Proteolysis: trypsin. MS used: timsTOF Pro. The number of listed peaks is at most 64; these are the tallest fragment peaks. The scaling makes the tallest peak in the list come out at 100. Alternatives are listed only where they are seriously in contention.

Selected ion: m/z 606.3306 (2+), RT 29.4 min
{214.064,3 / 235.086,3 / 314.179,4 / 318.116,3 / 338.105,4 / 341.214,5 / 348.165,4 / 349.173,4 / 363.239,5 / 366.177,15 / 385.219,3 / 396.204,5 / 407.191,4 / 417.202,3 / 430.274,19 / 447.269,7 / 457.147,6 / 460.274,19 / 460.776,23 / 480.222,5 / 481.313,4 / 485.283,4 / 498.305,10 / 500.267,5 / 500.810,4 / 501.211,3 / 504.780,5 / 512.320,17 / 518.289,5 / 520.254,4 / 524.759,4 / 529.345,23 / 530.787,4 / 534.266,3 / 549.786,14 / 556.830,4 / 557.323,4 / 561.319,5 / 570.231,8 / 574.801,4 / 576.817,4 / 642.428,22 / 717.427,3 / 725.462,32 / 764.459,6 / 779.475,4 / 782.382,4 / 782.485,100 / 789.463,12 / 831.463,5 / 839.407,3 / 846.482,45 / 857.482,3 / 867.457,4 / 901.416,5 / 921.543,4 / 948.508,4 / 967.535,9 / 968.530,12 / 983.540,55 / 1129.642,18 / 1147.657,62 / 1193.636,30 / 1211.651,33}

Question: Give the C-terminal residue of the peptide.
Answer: R, arginine.

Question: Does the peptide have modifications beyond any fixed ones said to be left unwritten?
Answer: Yes, the peptide has oxidation on M5.

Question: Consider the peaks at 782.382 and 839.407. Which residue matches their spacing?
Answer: The two peaks differ by 57.025; this matches glycine (G), residue mass 57.021.

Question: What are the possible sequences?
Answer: LDHGM[Oxidation]IVGVVR
Probability: 0.99

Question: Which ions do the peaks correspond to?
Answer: {"348.165": "b(3)-H2O+", "366.177": "b(3)+", "430.274": "y(4)+", "457.147": "internal DHGM[Oxidation]", "512.320": "y(5)-NH3+", "529.345": "y(5)+", "549.786": "y(10)++", "570.231": "b(5)+", "642.428": "y(6)+", "725.462": "y(7)-CH4SO+", "782.382": "b(7)+", "782.485": "y(8)-CH4SO+", "789.463": "y(7)+", "839.407": "b(8)+", "846.482": "y(8)+", "983.540": "y(9)+", "1211.651": "prec+"}